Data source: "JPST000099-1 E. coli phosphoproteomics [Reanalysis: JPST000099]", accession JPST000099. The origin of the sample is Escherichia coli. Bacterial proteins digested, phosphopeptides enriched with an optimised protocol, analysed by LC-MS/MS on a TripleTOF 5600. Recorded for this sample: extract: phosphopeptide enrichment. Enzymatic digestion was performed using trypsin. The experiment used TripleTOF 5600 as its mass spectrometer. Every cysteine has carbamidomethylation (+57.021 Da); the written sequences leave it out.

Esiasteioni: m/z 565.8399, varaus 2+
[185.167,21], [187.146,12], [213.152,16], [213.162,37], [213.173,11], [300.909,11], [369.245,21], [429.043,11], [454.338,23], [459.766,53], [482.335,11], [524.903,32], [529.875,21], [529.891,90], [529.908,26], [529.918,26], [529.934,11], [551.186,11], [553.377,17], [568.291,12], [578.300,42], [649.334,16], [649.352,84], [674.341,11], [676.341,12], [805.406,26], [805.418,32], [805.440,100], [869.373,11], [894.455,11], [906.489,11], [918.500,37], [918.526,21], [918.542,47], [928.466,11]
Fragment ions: y_6 649.352, y_8 +GV 805.440, y_9 +L 918.526, y_9^2 459.766, b_2 +VL 213.162, b_5 +LGV 482.335, b_6 +A 553.377, a_2 185.167
Best hit: VLLGVAGFQAR
Confidence in the match: 0.90
Competing matches: n/a
Theoretical neutral mass: 1129.6608 Da
Bonds covered: 4 of 10
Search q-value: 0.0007
Order not fixed by the main ion series: V1-L2, G4-V5, G7-R11